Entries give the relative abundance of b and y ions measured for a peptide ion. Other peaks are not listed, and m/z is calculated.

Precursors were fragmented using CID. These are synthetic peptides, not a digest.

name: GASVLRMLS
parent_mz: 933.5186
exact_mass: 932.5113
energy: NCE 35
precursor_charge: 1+
m_z: [315.166, 428.250, 506.276, 584.352, 619.360, 715.392, 718.428, 805.460, 828.476, 876.497]
y: [1, 6, 4, 37, 3, 29, 6, 5, 100, 3]
label: ["b4", "b5", "y4", "b6", "y5", "b7", "y6", "y7", "b8", "y8"]

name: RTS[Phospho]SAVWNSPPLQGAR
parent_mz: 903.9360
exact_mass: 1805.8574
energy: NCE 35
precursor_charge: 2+
m_z: [258.156, 303.178, 413.233, 425.154, 431.236, 470.254, 491.711, 512.186, 544.320, 583.224, 612.828, 632.280, 641.373, 648.346, 682.292, 688.822, 691.862, 738.426, 752.851, 775.362, 781.362, 816.880, 825.458, 868.371, 939.501, 982.414, 1069.446, 1125.580, 1224.648, 1263.552, 1295.686, 1376.636, 1382.718, 1504.694, 1549.716, 1561.716, 1632.753, 1650.764]
y: [2, 4, 2, 8, 8, 4, 4, 7, 4, 17, 3, 2, 12, 3, 43, 6, 7, 100, 4, 22, 11, 10, 54, 45, 35, 19, 19, 75, 23, 2, 13, 5, 36, 10, 11, 1, 11, 3]
label: ["b2", "y3", "y8++", "b3", "y4", "y9++", "b8++", "b4", "y5", "b5", "y11++", "b11++", "y6", "y12++", "b6", "b12++", "y13++", "y7", "b13++", "y14++", "b14++", "b15++", "y8", "b7", "y9", "b8", "b9", "y10", "y11", "b11", "y12", "b12", "y13", "b13", "y14", "b14", "b15", "y15"]

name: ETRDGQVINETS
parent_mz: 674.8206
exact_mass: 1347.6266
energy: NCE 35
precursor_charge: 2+
m_z: [207.098, 336.140, 387.199, 450.183, 502.226, 507.254, 559.247, 559.775, 563.267, 571.775, 610.299, 622.299, 662.336, 687.306, 786.374, 790.394, 847.416, 899.458, 962.443, 1013.501, 1118.544, 1142.544]
y: [4, 3, 5, 26, 5, 9, 9, 5, 41, 34, 15, 100, 8, 17, 39, 3, 3, 83, 3, 20, 2, 21]
label: ["y2", "y3", "b3", "y4", "b4", "b9++", "b5", "y10++", "y5", "b10++", "y11++", "b11++", "y6", "b6", "b7", "y7", "y8", "b8", "y9", "b9", "y10", "b10"]

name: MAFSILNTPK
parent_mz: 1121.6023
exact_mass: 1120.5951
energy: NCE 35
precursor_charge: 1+
m_z: [345.213, 350.153, 437.185, 459.256, 550.269, 572.340, 663.353, 685.424, 772.456, 777.396, 878.444, 919.525, 975.497, 990.562]
y: [7, 13, 8, 43, 28, 72, 54, 23, 34, 29, 100, 51, 12, 6]
label: ["y3", "b3", "b4", "y4", "b5", "y5", "b6", "y6", "y7", "b7", "b8", "y8", "b9", "y9"]

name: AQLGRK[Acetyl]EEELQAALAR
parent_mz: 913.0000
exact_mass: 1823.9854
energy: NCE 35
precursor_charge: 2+
m_z: [313.187, 359.240, 370.208, 430.277, 477.754, 501.314, 526.310, 542.275, 598.817, 629.373, 650.349, 662.846, 696.415, 698.365, 728.399, 733.884, 742.457, 756.910, 790.426, 813.452, 825.458, 871.500, 877.481, 954.500, 1000.542, 1083.543, 1129.585, 1196.627, 1299.690, 1324.686, 1395.723, 1466.760, 1579.844, 1650.881]
y: [4, 8, 2, 13, 2, 22, 20, 10, 10, 25, 1, 10, 14, 24, 12, 9, 100, 16, 7, 24, 60, 88, 8, 66, 91, 89, 60, 31, 84, 31, 24, 28, 17, 47]
label: ["b3", "y3", "b4", "y4", "b8++", "y5", "b5", "b9++", "b10++", "y6", "y11++", "b11++", "b6", "b12++", "y12++", "b13++", "y7", "y13++", "b14++", "y14++", "b7", "y8", "y15++", "b8", "y9", "b9", "y10", "b10", "y11", "b11", "b12", "b13", "b14", "b15"]

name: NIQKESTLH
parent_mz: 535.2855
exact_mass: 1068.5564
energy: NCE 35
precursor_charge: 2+
m_z: [156.077, 228.134, 229.124, 242.648, 269.161, 350.685, 356.193, 357.693, 370.208, 401.209, 421.722, 457.241, 457.751, 478.264, 484.288, 586.283, 613.330, 700.362, 714.378, 801.410, 842.437, 914.494, 955.521]
y: [28, 24, 3, 3, 11, 3, 24, 1, 11, 2, 29, 35, 13, 20, 23, 47, 14, 11, 69, 8, 100, 86, 2]
label: ["y1", "b2", "y4++", "b4++", "y2", "b6++", "b3", "y6++", "y3", "b7++", "y7++", "y4", "b8++", "y8++", "b4", "y5", "b5", "b6", "y6", "b7", "y7", "b8", "y8"]

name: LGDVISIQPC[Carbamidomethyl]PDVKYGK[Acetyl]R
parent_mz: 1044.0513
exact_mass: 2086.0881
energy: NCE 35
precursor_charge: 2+
m_z: [385.208, 402.246, 498.292, 565.309, 585.324, 631.322, 693.404, 695.351, 698.408, 751.893, 792.473, 795.409, 826.467, 843.432, 851.951, 901.485, 907.500, 958.999, 987.509, 1004.552, 1164.583, 1261.636, 1295.630, 1389.694, 1394.698, 1502.778, 1589.810, 1685.857, 1702.895, 1912.984]
y: [2, 2, 3, 6, 2, 4, 7, 5, 3, 1, 20, 10, 5, 1, 5, 13, 1, 2, 3, 13, 4, 100, 4, 15, 1, 6, 12, 2, 1, 2]
label: ["b4", "y3", "b5", "y4", "b6", "y10++", "y5", "y11++", "b7", "y12++", "y6", "y13++", "b8", "b15++", "y14++", "y15++", "y7", "y16++", "y17++", "y8", "y9", "y10", "b12", "y11", "b13", "y12", "y13", "b15", "y14", "b17"]

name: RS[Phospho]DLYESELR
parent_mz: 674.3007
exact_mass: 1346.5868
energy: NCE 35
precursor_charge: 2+
m_z: [288.203, 324.107, 358.144, 417.246, 422.665, 439.134, 455.237, 504.278, 512.751, 552.218, 596.250, 633.320, 715.281, 796.384, 844.324, 909.468, 1024.495, 1060.398, 1173.482, 1191.493]
y: [100, 16, 5, 4, 6, 20, 2, 55, 4, 16, 6, 26, 13, 36, 23, 77, 34, 28, 14, 6]
label: ["y2", "b2", "b5++", "y3", "b6++", "b3", "y7++", "y4", "y8++", "b4", "y9++", "y5", "b5", "y6", "b6", "y7", "y8", "b8", "b9", "y9"]

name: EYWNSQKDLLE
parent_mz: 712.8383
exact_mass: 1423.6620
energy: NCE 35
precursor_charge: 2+
m_z: [261.145, 293.113, 374.229, 473.746, 479.193, 489.255, 526.228, 566.785, 582.770, 593.235, 617.350, 639.312, 648.317, 680.267, 745.409, 808.326, 832.441, 936.421, 946.484, 1051.448, 1132.563, 1164.532, 1277.616]
y: [22, 2, 3, 2, 3, 2, 6, 9, 55, 5, 13, 100, 4, 7, 5, 10, 8, 5, 9, 8, 7, 51, 14]
label: ["y2", "b2", "y3", "y8++", "b3", "y4", "b8++", "y9++", "b9++", "b4", "y5", "b10++", "y10++", "b5", "y6", "b6", "y7", "b7", "y8", "b8", "y9", "b9", "b10"]

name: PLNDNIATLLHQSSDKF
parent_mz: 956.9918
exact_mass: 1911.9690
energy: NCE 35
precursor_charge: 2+
m_z: [294.181, 325.187, 409.208, 440.214, 496.240, 537.783, 554.257, 583.272, 623.825, 665.859, 667.341, 680.367, 709.375, 711.331, 737.388, 738.378, 752.891, 794.902, 810.405, 839.426, 848.390, 851.923, 874.452, 908.465, 961.474, 1065.594, 1074.558, 1175.605, 1202.653, 1246.643, 1330.711, 1359.727, 1417.743, 1473.770, 1504.775, 1588.797, 1619.802, 1702.839]
y: [4, 6, 2, 29, 5, 16, 10, 18, 3, 3, 26, 2, 2, 16, 5, 12, 2, 3, 15, 7, 81, 28, 83, 11, 26, 14, 33, 55, 38, 100, 27, 16, 10, 29, 4, 6, 20, 5]
label: ["y2", "b3", "y3", "b4", "y4", "y9++", "b5", "y5", "y11++", "b12++", "b6", "y12++", "b13++", "y6", "y13++", "b7", "b14++", "y14++", "b15++", "b8", "y7", "y15++", "b16++", "y16++", "y8", "b10", "y9", "y10", "b11", "y11", "b12", "y12", "b13", "y13", "b14", "y14", "b15", "y15"]